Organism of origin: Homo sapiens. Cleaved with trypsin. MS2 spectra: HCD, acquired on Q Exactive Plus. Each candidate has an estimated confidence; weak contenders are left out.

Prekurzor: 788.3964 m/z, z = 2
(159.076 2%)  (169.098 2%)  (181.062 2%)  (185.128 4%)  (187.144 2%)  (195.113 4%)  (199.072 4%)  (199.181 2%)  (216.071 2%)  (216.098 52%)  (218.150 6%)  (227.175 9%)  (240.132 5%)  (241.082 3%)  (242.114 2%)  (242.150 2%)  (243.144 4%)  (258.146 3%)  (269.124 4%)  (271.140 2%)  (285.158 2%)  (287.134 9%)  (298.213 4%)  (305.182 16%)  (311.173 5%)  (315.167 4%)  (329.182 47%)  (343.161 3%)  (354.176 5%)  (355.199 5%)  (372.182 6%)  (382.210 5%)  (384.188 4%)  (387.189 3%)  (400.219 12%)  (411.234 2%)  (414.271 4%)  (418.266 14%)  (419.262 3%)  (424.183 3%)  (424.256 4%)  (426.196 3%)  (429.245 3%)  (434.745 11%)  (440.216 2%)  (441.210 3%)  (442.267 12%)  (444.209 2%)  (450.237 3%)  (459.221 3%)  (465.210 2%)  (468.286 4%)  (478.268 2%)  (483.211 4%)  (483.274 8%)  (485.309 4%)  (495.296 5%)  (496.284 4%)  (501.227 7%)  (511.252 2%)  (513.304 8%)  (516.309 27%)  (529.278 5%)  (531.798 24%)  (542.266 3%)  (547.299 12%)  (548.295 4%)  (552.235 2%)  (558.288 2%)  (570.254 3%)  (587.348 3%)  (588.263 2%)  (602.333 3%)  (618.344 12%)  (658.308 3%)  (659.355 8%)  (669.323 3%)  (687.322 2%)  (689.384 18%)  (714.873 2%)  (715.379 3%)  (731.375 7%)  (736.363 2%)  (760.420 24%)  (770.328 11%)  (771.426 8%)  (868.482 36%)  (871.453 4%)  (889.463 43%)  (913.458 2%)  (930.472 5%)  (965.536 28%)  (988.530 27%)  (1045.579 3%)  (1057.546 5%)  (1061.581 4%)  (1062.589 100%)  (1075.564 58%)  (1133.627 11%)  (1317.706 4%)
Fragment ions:
1075.564,y11
889.463,y9
988.530,y10
760.420,y8
689.384,y7
305.182,y3
418.266,y4
618.344,y6
659.355,y12²⁺
501.227,b3
218.150,y2
529.278,y11-H2O²⁺
1057.546,y11-H2O
871.453,y9-H2O
1317.706,y12
570.254,b4-H2O
387.189,internal SVEA
441.210,internal EK(+114.04)S-H2O
459.221,internal EK(+114.04)S
241.082,b2-H2O
715.379,y13-H2O²⁺+i
429.245,internal K(+114.04)SV
669.323,b5-H2O
343.161,internal EAAA
444.209,b7²⁺
558.288,internal EK(+114.04)SV
714.873,y13-H2O²⁺
411.234,internal K(+114.04)SV-H2O
588.263,b4
Peptide: (+42.01)-SEK(+114.04)SVEAAAELSAK
How sure: 0.99
Runners-up: none found
PTMs: acetylation on the N-terminus and a diglycine remnant of ubiquitin on K3
Chemical formula: C65H110N18O27
Calculated monoisotopic mass: 1574.7788 Da
Precursor mass error: -0.3 ppm
Intensity explained: 32%
From protein: Parathymosin (PTMS, P20962)
Position in protein: 2-15
Protein's organism: Homo sapiens